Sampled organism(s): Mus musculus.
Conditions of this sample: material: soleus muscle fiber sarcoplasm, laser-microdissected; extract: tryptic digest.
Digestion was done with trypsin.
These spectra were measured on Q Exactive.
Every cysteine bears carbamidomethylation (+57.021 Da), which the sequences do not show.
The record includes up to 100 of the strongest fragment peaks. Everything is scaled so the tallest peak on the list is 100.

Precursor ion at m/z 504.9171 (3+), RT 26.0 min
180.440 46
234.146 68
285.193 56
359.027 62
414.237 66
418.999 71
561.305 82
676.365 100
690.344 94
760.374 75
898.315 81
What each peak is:
y2+ +SK: 234.15
y6+: 676.37
b2+ +K[Formyl]K: 285.19
b3+ +E: 414.24
b4+ +F: 561.31
b5+ +E: 690.34
Best hit: K[Formyl]KEFEM[Oxidation]SNLQSK (55%); or KK[Formyl]EFEM[Oxidation]SNLQSK (30%); or [Formyl]-KKEFEM[Oxidation]SNLQSK (5%)
Observed mass: 1511.729 Da